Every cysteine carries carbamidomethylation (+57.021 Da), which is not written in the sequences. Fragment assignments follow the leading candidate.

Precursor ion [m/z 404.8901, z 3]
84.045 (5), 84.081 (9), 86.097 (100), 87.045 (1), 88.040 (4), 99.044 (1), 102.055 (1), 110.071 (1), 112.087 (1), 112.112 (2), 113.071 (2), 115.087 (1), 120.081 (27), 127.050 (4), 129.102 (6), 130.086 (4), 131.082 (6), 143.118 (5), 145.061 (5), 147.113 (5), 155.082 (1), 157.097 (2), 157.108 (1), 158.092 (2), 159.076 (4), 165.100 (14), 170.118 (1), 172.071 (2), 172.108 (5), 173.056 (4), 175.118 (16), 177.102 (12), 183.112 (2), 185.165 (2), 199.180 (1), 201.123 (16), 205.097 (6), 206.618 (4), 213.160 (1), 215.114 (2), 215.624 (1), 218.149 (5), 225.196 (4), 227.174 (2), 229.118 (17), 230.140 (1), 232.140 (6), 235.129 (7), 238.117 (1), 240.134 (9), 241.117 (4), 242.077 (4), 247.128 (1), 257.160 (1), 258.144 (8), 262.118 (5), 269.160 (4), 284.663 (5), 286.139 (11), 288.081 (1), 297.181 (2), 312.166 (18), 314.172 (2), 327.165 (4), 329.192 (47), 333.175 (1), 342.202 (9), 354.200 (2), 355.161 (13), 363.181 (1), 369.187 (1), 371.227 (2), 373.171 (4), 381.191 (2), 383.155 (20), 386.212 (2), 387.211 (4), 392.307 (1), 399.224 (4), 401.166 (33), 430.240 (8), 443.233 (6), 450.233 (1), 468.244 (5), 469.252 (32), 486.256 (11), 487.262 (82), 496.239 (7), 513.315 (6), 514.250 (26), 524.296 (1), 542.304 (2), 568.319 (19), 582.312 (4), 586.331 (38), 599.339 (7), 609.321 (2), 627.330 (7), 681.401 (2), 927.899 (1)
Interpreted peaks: 175.118 y1 +R, 232.140 y2 +G, 329.192 y3 +P, 165.100 y3++, 430.240 y4 +T, 215.624 y4++, 487.262 y5 +G, 586.331 y6 +V, 173.056 b2 +N[+0.9840]G, 286.139 b3 +I, 401.166 b4 +D, 514.250 b5 +I, 627.330 b6 +L, 157.108 y1-H2O, 158.092 y1-NH3, 215.114 y2-NH3, 312.166 y3-NH3, 206.618 y4-H2O++, 469.252 y5-H2O, 235.129 y5-H2O++, 568.319 y6-H2O, 284.663 y6-H2O++, 681.401 y7-H2O, 383.155 b4-H2O, 496.239 b5-H2O, 609.321 b6-H2O, 88.040 a1, 145.061 a2, 258.144 a3, 373.171 a4, 486.256 a5, 599.339 a6, 129.102 int. VG-CO, 131.082 int. GT-CO, 155.082 int. PG, 157.097 int. VG, 159.076 int. GT, 185.165 int. LV-CO, 199.180 int. IL-CO, 201.123 int. ID-CO, 213.160 int. LV, 227.174 int. IL, 229.118 int. ID, 342.202 int. IDI, 371.227 int. LVGT, 399.224 int. GIDI, 86.097 imm(L/I), 112.087 imm(R-NH3)
Proposed peptide: N[+0.9840]GIDILVGTPGR (99%)
Elemental formula: C52H89N15O18; Calculated monoisotopic mass: 1211.6510 Da; Measured neutral mass: 1211.648 Da

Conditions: Source species: Homo sapiens. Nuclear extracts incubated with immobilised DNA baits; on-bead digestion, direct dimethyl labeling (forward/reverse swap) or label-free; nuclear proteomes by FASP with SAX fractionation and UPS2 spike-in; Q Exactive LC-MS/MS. Sample details: method: label-free. Protein cleavage by trypsin. The experiment used HCD for fragmentation.